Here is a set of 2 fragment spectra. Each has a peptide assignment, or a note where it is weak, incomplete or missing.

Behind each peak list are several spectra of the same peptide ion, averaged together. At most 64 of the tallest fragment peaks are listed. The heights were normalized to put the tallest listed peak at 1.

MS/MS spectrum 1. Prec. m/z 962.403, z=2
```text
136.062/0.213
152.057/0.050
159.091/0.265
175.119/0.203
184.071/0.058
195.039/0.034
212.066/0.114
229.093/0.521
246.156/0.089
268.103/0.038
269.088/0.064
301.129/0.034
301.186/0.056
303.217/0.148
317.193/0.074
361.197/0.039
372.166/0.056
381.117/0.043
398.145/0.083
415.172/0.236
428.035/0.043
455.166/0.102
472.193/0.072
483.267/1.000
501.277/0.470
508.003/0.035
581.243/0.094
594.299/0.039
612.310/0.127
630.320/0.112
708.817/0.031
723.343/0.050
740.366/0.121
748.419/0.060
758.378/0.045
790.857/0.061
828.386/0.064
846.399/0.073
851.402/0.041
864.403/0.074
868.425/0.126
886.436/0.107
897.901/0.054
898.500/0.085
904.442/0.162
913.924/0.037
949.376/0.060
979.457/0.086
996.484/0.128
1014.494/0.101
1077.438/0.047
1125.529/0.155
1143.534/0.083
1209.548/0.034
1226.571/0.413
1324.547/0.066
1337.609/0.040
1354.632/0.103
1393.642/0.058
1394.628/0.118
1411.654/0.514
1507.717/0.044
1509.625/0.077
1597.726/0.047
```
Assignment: NNWGQT[Phospho]EQQQEPSAAR
Probability correct: 0.70
Other candidates: NNWGQTEQQQEPS[Phospho]AAR (prob. 0.30)
Same sequence; the site is what is uncertain.
From protein: ATP-dependent protease ATPase subunit HslU (hslU, P0A6H5) | Protein positions: 141-156 | Organism: Escherichia coli
Fragment ions (best match): 175.119 is y1, 246.156 is y2, 317.193 is y3, 501.277 is y5, 630.320 is y6, 758.378 is y7, 886.436 is y8, 1014.494 is y9, 1143.534 is y10, 1324.547 is y11, 1509.625 is y13, 229.093 is b2, 415.172 is b3, 472.193 is b4, 483.267 is y5-H2O, 612.310 is y6-H2O, 740.366 is y7-H2O, 868.425 is y8-H2O, 996.484 is y9-H2O, 1125.529 is y10-H2O, 1226.571 is y11-H3PO4, 1354.632 is y12-H3PO4, 1411.654 is y13-H3PO4, 1597.726 is y14-H3PO4, 212.066 is b2-NH3, 398.145 is b3-NH3, 455.166 is b4-NH3, 301.129 is NW internal, 372.166 is WGQ internal, 159.091 is immonium W

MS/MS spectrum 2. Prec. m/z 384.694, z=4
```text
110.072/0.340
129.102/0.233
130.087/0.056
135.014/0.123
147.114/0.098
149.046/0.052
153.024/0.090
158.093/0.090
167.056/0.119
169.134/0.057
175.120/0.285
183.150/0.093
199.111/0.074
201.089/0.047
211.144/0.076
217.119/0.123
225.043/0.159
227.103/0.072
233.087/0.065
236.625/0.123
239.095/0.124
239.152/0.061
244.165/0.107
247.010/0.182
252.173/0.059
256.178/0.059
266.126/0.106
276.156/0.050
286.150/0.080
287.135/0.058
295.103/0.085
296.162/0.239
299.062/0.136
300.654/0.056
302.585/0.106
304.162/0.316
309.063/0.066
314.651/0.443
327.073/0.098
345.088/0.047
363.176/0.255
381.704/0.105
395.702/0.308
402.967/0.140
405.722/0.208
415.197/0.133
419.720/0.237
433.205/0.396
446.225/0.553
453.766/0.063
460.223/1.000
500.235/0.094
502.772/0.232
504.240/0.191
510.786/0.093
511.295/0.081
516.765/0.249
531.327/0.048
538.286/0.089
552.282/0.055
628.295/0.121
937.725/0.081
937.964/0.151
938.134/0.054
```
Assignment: NRYRAEELAEER
Probability correct: 0.99
Other candidates: none found
Explained intensity: 33% | From protein: ATP-dependent protease ATPase subunit HslU (hslU, P0A6H5) | Protein positions: 119-130 | Organism: Escherichia coli | Stretches of unproven order: N1-E6
Fragment ions: 175.120 is y1, 304.162 is y2, 433.205 is y3, 504.240 is y4, 395.702 is b6²⁺, 460.223 is b7²⁺, 516.765 is b8²⁺, 552.282 is b9²⁺, 158.093 is y1-NH3, 286.150 is y2-H2O, 287.135 is y2-NH3, 415.197 is y3-H2O, 300.654 is y5-NH3²⁺

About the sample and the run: Organism(s): Escherichia coli. Peptide fragmentation: HCD.